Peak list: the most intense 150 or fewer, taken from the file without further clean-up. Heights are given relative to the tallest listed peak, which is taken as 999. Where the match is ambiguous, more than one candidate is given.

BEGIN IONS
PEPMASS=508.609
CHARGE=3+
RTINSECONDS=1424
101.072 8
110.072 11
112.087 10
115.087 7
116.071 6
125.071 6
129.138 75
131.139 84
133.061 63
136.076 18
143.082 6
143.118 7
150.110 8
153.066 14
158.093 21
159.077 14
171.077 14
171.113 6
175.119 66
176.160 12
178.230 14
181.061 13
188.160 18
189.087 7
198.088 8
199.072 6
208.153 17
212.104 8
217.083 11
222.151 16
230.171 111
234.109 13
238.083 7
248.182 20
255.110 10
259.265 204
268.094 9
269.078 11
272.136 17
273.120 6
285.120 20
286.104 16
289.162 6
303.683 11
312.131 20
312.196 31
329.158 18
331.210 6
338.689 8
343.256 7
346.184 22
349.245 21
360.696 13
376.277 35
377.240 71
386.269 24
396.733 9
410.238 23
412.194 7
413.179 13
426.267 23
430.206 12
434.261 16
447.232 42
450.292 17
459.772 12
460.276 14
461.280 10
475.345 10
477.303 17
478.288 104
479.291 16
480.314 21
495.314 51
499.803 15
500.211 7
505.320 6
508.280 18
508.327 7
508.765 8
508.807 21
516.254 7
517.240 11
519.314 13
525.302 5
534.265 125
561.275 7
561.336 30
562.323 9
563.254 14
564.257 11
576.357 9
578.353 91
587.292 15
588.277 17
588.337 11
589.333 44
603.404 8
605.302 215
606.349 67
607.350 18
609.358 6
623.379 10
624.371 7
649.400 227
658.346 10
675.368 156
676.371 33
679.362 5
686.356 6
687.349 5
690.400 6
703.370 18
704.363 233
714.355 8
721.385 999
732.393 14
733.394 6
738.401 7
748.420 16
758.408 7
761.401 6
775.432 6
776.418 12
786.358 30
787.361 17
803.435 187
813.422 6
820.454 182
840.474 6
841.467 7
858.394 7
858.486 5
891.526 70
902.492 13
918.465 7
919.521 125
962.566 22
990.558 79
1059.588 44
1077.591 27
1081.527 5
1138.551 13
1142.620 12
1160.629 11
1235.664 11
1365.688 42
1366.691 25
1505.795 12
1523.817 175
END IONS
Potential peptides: {"[TMT6plex]-RGYDVVASTGNR": 0.99}
PTMs: a TMT 6/10/11-plex tag on the N-terminus; Calculated mass: 1522.8055 Da; Explained intensity: 56%; Cleavages seen: 11 of 11; Taxon: Bacillus subtilis; Measured neutral mass: 1522.805 Da; Residues the ladder does not order: none
Peak annotations: 175.119 (y1), 289.162 (y2), 346.184 (y3), 447.232 (y4), 534.265 (y5), 605.302 (y6), 803.435 (y8), 918.465 (y9), 1081.527 (y10), 1138.551 (y11), 386.269 (b1), 222.151 (b2^2+), 303.683 (b3^2+), 721.385 (b4), 820.454 (b5), 919.521 (b6), 990.558 (b7), 1077.591 (b8), 1235.664 (b10), 158.093 (y1-17), 272.136 (y2-17), 329.158 (y3-17), 430.206 (y4-17), 516.254 (y5-18), 517.240 (y5-17), 587.292 (y6-18), 588.277 (y6-17), 686.356 (y7-18), 687.349 (y7-17), 426.267 (b2-17), 589.333 (b3-17), 703.370 (b4-18), 902.492 (b6-17), 1059.588 (b8-18), 1160.629 (b9-18), 891.526 (a6), 962.566 (a7), 1523.817 (prec), 143.118 (int(VA-28)), 159.077 (int(AS)), 171.077 (int(ST-18)), 171.113 (int(VA)), 189.087 (int(ST)), 255.110 (int(TGN-18)), 273.120 (int(TGN)), 112.087 (R-17 immonium), 136.076 (Y immonium), 230.171 (tag ion), 129.138 (reporter), 131.139 (reporter)

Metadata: The analysed material came from Bacillus subtilis PY79. The sample: strain: PY79; material: mature spores; extract: high pH reversed-phase peptide fraction; fraction: 3. The digest was prepared with trypsin. Analysis was carried out on Orbitrap Fusion.